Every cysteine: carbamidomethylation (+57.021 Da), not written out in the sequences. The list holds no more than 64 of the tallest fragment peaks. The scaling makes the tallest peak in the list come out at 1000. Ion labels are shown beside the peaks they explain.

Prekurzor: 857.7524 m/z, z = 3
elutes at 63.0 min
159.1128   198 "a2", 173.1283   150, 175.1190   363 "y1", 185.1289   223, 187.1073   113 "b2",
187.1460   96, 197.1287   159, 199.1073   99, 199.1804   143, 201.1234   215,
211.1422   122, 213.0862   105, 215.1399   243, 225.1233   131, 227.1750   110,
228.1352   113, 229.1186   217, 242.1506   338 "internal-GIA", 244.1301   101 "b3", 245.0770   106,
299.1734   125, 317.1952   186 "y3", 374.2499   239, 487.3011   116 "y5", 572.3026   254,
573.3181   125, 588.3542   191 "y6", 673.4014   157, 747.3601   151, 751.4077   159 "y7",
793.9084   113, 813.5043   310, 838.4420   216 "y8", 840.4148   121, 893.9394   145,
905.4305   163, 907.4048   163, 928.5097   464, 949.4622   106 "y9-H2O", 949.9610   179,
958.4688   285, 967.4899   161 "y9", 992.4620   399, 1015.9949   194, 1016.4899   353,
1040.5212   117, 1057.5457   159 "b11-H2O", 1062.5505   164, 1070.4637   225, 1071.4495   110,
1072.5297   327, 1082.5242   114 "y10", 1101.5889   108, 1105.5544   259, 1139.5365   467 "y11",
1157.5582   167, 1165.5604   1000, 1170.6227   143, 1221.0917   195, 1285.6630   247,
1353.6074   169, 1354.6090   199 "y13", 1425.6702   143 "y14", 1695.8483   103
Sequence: SVGSSMAQLLTAASQGN[Deamidated]ESYTGIAAR (confident, 99%)
Matched intensity: 26% | Backbone bonds with an ion: 13 of 25 | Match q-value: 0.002

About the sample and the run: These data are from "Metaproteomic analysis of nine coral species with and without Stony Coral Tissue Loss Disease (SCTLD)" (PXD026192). Sample details: organism: Pseudodiploria clivosa; material: coral nubbin (tissue with skeleton). The sample was digested using trypsin. Measurements were performed with Orbitrap Fusion Lumos as the instrument.